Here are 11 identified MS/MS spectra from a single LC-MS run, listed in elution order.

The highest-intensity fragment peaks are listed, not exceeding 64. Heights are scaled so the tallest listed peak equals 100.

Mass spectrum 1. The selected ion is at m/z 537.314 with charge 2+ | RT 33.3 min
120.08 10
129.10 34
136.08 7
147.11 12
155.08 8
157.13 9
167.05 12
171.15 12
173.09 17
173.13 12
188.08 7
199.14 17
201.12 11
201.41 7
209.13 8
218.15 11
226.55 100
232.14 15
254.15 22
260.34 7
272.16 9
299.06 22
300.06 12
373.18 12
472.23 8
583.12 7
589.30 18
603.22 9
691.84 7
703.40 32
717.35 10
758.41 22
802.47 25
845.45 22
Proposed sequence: ATVVADSVIAK
Assignment confidence: very strong
Order not shown by the fragments: A1-T2, A5-I9
Annotated peaks:
120.08 10 unknown
129.10 34 y1-H2O
136.08 7 unknown
147.11 12 y1
155.08 8 b2-H2O
157.13 9 unknown
167.05 12 unknown
171.15 12 unknown
173.09 17 b2
173.13 12 unknown
188.08 7 unknown
199.14 17 unknown
201.12 11 y2-NH3
201.41 7 unknown
209.13 8 unknown
218.15 11 y2
226.55 100 unknown
232.14 15 unknown
254.15 22 b3-H2O
260.34 7 unknown
272.16 9 b3
299.06 22 unknown
300.06 12 unknown
373.18 12 unknown
472.23 8 unknown
583.12 7 unknown
589.30 18 unknown
603.22 9 unknown
691.84 7 unknown
703.40 32 y7
717.35 10 unknown
758.41 22 unknown
802.47 25 y8
845.45 22 unknown

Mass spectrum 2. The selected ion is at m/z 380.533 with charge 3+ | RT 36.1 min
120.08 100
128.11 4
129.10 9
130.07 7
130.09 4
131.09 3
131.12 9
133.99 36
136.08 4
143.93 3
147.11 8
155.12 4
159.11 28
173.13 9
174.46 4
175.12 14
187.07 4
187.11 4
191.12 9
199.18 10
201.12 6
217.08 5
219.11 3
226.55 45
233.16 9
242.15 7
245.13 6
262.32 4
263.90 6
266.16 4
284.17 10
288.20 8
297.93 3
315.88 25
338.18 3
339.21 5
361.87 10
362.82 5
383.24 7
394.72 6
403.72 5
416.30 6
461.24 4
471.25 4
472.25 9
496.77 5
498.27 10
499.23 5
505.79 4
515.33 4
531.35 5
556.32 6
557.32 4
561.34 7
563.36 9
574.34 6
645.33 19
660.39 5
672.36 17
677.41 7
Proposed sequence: FADENFKLR
Assignment confidence: very strong
Order not shown by the fragments: none
Annotated peaks:
120.08 100 immonium F
128.11 4 unknown
129.10 9 unknown
130.07 7 unknown
130.09 4 unknown
131.09 3 unknown
131.12 9 unknown
133.99 36 unknown
136.08 4 unknown
143.93 3 unknown
147.11 8 unknown
155.12 4 unknown
159.11 28 unknown
173.13 9 unknown
174.46 4 unknown
175.12 14 y1
187.07 4 unknown
187.11 4 unknown
191.12 9 a2
199.18 10 unknown
201.12 6 unknown
217.08 5 unknown
219.11 3 b2
226.55 45 unknown
233.16 9 unknown
242.15 7 unknown
245.13 6 unknown
262.32 4 unknown
263.90 6 unknown
266.16 4 unknown
284.17 10 unknown
288.20 8 y2
297.93 3 unknown
315.88 25 unknown
338.18 3 unknown
339.21 5 y5²⁺
361.87 10 unknown
362.82 5 unknown
383.24 7 unknown
394.72 6 y6-H2O²⁺
403.72 5 y6²⁺
416.30 6 y3
461.24 4 y7²⁺
471.25 4 unknown
472.25 9 unknown
496.77 5 y8²⁺
498.27 10 unknown
499.23 5 unknown
505.79 4 unknown
515.33 4 unknown
531.35 5 unknown
556.32 6 unknown
557.32 4 unknown
561.34 7 unknown
563.36 9 y4
574.34 6 unknown
645.33 19 unknown
660.39 5 y5-NH3
672.36 17 unknown
677.41 7 y5

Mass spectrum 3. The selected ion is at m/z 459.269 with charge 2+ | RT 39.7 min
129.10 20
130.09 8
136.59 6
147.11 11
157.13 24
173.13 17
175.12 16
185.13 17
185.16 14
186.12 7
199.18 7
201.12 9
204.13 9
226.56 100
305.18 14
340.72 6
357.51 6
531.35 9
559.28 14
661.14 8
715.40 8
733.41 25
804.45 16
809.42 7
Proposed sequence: LASDILTGK
Assignment confidence: very strong
Order not shown by the fragments: S3-D4
Annotated peaks:
129.10 20 y1-H2O
130.09 8 y1-NH3
136.59 6 unknown
147.11 11 y1
157.13 24 a2
173.13 17 unknown
175.12 16 unknown
185.13 17 b2
185.16 14 unknown
186.12 7 y2-H2O
199.18 7 unknown
201.12 9 y4-NH3²⁺
204.13 9 y2
226.56 100 unknown
305.18 14 y3
340.72 6 unknown
357.51 6 unknown
531.35 9 y5
559.28 14 unknown
661.14 8 unknown
715.40 8 y7-H2O
733.41 25 y7
804.45 16 y8
809.42 7 unknown

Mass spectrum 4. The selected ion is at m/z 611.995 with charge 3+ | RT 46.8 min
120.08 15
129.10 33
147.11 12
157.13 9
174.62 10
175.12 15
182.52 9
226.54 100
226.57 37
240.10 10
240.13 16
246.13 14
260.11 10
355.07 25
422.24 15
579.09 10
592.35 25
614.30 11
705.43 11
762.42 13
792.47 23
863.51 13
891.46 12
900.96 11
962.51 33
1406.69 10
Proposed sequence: EKINETQQASLGLFQK
Assignment confidence: strong
Protein match: Iron-sulfur cluster biogenesis chaperone, mitochondrial (FOMPIDRAFT_1044710, S8G810)
Location: 625-640
Order not shown by the fragments: E1-Q8, G12-L13, F14-Q15
Annotated peaks:
120.08 15 immonium F
129.10 33 y1-H2O
147.11 12 y1
157.13 9 unknown
174.62 10 unknown
175.12 15 unknown
182.52 9 unknown
226.54 100 unknown
226.57 37 unknown
240.10 10 unknown
240.13 16 b2-H2O
246.13 14 unknown
260.11 10 unknown
355.07 25 unknown
422.24 15 y3
579.09 10 unknown
592.35 25 y5
614.30 11 unknown
705.43 11 y6
762.42 13 unknown
792.47 23 y7
863.51 13 y8
891.46 12 unknown
900.96 11 unknown
962.51 33 unknown
1406.69 10 unknown

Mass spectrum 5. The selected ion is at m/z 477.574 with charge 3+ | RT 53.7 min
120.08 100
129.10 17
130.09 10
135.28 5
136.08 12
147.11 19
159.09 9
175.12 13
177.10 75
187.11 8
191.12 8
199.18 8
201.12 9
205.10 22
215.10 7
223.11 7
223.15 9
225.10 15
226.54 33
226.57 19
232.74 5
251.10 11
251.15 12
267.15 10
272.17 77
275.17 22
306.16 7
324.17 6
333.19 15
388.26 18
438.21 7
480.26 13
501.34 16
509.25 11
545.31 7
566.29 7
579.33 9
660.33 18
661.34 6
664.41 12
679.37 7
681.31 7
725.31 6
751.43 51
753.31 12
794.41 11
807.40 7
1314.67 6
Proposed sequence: SHVNAEDVVFWK
Assignment confidence: very strong
Order not shown by the fragments: S1-H2, E6-D7
Annotated peaks:
120.08 100 immonium F
129.10 17 y1-H2O
130.09 10 y1-NH3
135.28 5 unknown
136.08 12 unknown
147.11 19 y1
159.09 9 immonium W
175.12 13 unknown
177.10 75 unknown
187.11 8 unknown
191.12 8 unknown
199.18 8 unknown
201.12 9 unknown
205.10 22 unknown
215.10 7 unknown
223.11 7 unknown
223.15 9 unknown
225.10 15 b2
226.54 33 unknown
226.57 19 unknown
232.74 5 unknown
251.10 11 unknown
251.15 12 unknown
267.15 10 unknown
272.17 77 unknown
275.17 22 unknown
306.16 7 b3-H2O
324.17 6 b3
333.19 15 y2
388.26 18 unknown
438.21 7 b4
480.26 13 y3
501.34 16 unknown
509.25 11 b5
545.31 7 unknown
566.29 7 unknown
579.33 9 y4
660.33 18 unknown
661.34 6 unknown
664.41 12 unknown
679.37 7 unknown
681.31 7 unknown
725.31 6 unknown
751.43 51 unknown
753.31 12 b7
794.41 11 unknown
807.40 7 unknown
1314.67 6 unknown
Probable second peptide in the scan: GFSYIIGAK (2+, m/z 478.27): 205.10 b2, 275.17 y3, 388.26 y4, 501.34 y5, 664.41 y6, 751.43 y7

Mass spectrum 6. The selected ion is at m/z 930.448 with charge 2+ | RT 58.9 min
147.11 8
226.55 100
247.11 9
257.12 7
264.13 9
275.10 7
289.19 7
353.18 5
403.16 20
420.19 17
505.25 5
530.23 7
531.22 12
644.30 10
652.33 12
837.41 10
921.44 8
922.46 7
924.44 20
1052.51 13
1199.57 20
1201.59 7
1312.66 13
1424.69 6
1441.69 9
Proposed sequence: QYQQLFQSGQFSEAAK
Assignment confidence: very strong
Protein match: Clathrin heavy chain (FOMPIDRAFT_98027, S8FRR9)
Location: 372-387
Order not shown by the fragments: Q1-Q3, G9-Q10, S12-E13
Annotated peaks:
147.11 8 y1
226.55 100 unknown
247.11 9 unknown
257.12 7 int. QQ
264.13 9 a2
275.10 7 b2-NH3
289.19 7 y3
353.18 5 unknown
403.16 20 b3-NH3
420.19 17 b3
505.25 5 y5
530.23 7 b4-H2O
531.22 12 b4-NH3
644.30 10 b5-NH3
652.33 12 y6
837.41 10 y8
921.44 8 parent-H2O²⁺
922.46 7 unknown
924.44 20 y9
1052.51 13 y10
1199.57 20 y11
1201.59 7 unknown
1312.66 13 y12
1424.69 6 unknown
1441.69 9 unknown

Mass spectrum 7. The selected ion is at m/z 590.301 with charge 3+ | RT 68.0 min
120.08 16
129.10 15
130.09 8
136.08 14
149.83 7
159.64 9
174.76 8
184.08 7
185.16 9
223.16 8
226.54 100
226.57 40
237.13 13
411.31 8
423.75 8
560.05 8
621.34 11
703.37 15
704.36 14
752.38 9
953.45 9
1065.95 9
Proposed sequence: HVVGIDMSNIIDQAEK
Assignment confidence: strong
Protein match: type I protein arginine methyltransferase (FOMPIDRAFT_1027698, S8EPR0)
Location: 84-99
Order not shown by the fragments: H1-V2, V3-D6, S8-N9, I11-K16
Annotated peaks:
120.08 16 unknown
129.10 15 y1-H2O
130.09 8 y1-NH3
136.08 14 unknown
149.83 7 unknown
159.64 9 unknown
174.76 8 unknown
184.08 7 unknown
185.16 9 unknown
223.16 8 unknown
226.54 100 unknown
226.57 40 unknown
237.13 13 b2
411.31 8 unknown
423.75 8 unknown
560.05 8 unknown
621.34 11 b6
703.37 15 y6
704.36 14 unknown
752.38 9 b7
953.45 9 b9
1065.95 9 unknown

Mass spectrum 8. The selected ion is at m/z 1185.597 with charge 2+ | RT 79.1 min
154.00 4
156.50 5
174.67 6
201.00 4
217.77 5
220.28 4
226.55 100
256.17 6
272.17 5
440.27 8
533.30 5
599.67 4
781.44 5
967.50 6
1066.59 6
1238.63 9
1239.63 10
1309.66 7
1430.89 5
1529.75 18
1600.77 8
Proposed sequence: AALESGQLAGYAGDVWNVQPAPR
Assignment confidence: strong
Protein match: Formate dehydrogenase (FOMPIDRAFT_1168917, S8F027)
Location: 267-289
Order not shown by the fragments: A1-L3, E4-L8, G10-Y11, G13-D14, N17-Q19, P20-A21, P22-R23
Annotated peaks:
154.00 4 unknown
156.50 5 unknown
174.67 6 unknown
201.00 4 unknown
217.77 5 unknown
220.28 4 unknown
226.55 100 unknown
256.17 6 b3
272.17 5 y2
440.27 8 y4
533.30 5 unknown
599.67 4 unknown
781.44 5 y7
967.50 6 y8
1066.59 6 y9
1238.63 9 y11
1239.63 10 y11 iso1
1309.66 7 y12
1430.89 5 unknown
1529.75 18 y14
1600.77 8 y15

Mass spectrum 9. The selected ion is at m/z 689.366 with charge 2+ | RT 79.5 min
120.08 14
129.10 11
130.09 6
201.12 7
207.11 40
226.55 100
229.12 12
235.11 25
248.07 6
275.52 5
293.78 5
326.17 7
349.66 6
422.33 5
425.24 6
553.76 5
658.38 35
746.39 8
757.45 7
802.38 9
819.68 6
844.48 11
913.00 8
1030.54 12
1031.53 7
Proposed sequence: SFLDASVPDLVSK
Assignment confidence: strong
Protein match: beta-glucosidase (FOMPIDRAFT_100966, S8DXL7)
Location: 7-19
Order not shown by the fragments: S1-F2, D4-A5, P8-K13
Annotated peaks:
120.08 14 immonium F
129.10 11 y1-H2O
130.09 6 y1-NH3
201.12 7 int. LD-CO
207.11 40 a2
226.55 100 unknown
229.12 12 int. LD
235.11 25 b2
248.07 6 unknown
275.52 5 unknown
293.78 5 unknown
326.17 7 int. PDL
349.66 6 unknown
422.33 5 unknown
425.24 6 int. VPDL
553.76 5 unknown
658.38 35 y6
746.39 8 unknown
757.45 7 y7
802.38 9 unknown
819.68 6 unknown
844.48 11 y8
913.00 8 unknown
1030.54 12 y10
1031.53 7 unknown

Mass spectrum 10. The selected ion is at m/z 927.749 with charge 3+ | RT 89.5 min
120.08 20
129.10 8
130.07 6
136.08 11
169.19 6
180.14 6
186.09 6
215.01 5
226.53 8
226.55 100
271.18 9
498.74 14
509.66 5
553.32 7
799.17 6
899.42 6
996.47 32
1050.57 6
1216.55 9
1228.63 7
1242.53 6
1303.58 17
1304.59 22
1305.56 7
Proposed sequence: GAGLGGWMNMENFISGYPGC(+57.02)EHQIR
Assignment confidence: strong
Order not shown by the fragments: G1-G3, L4-I14, G16-Y17, G19-E21, H22-R25
Annotated peaks:
120.08 20 immonium F
129.10 8 unknown
130.07 6 unknown
136.08 11 immonium Y
169.19 6 unknown
180.14 6 unknown
186.09 6 b3
215.01 5 unknown
226.53 8 unknown
226.55 100 unknown
271.18 9 y2-NH3
498.74 14 y8²⁺
509.66 5 unknown
553.32 7 y4
799.17 6 unknown
899.42 6 y7
996.47 32 y8
1050.57 6 unknown
1216.55 9 y10
1228.63 7 unknown
1242.53 6 unknown
1303.58 17 y11
1304.59 22 y11 iso1
1305.56 7 unknown

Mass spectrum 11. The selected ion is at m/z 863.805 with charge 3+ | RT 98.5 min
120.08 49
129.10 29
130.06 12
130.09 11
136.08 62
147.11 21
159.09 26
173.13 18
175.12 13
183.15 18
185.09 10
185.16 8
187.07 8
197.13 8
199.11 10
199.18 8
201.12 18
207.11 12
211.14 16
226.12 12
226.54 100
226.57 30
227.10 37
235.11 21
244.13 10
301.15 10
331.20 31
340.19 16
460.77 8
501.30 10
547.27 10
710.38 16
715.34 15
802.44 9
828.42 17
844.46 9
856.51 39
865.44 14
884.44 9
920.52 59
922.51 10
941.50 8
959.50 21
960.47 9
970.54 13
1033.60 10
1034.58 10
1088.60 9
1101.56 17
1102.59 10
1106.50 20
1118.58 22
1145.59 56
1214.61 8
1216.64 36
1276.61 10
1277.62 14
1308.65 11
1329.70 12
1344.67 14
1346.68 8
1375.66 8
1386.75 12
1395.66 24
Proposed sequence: IGGTFVQVGMGAPEIVLPITTM(+15.99)LTK
Assignment confidence: strong
Protein match: Enoyl reductase (ER) domain-containing protein (FOMPIDRAFT_1022297, S8FR83)
Location: 276-300
Order not shown by the fragments: I1-V8, G9-A12, P13-E14, I15-V16, P18-I19, T20-T24
Annotated peaks:
120.08 49 immonium F
129.10 29 y1-H2O
130.06 12 unknown
130.09 11 y1-NH3
136.08 62 unknown
147.11 21 y1
159.09 26 unknown
173.13 18 unknown
175.12 13 unknown
183.15 18 unknown
185.09 10 unknown
185.16 8 unknown
187.07 8 unknown
197.13 8 unknown
199.11 10 unknown
199.18 8 unknown
201.12 18 unknown
207.11 12 unknown
211.14 16 unknown
226.12 12 unknown
226.54 100 unknown
226.57 30 unknown
227.10 37 unknown
235.11 21 unknown
244.13 10 unknown
301.15 10 unknown
331.20 31 unknown
340.19 16 unknown
460.77 8 y8²⁺
501.30 10 unknown
547.27 10 unknown
710.38 16 y6
715.34 15 unknown
802.44 9 b8
828.42 17 unknown
844.46 9 unknown
856.51 39 y8-CH4SO
865.44 14 unknown
884.44 9 unknown
920.52 59 y8
922.51 10 unknown
941.50 8 unknown
959.50 21 unknown
960.47 9 unknown
970.54 13 unknown
1033.60 10 y9
1034.58 10 unknown
1088.60 9 unknown
1101.56 17 b12-NH3
1102.59 10 unknown
1106.50 20 unknown
1118.58 22 b12
1145.59 56 unknown
1214.61 8 unknown
1216.64 36 unknown
1276.61 10 unknown
1277.62 14 unknown
1308.65 11 unknown
1329.70 12 unknown
1344.67 14 b14
1346.68 8 unknown
1375.66 8 unknown
1386.75 12 unknown
1395.66 24 unknown

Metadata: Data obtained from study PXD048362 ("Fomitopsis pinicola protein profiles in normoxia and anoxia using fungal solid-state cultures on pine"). The analysed material came from Fomitopsis pinicola. Digestion enzyme: trypsin. These spectra were measured on Orbitrap Exploris 480.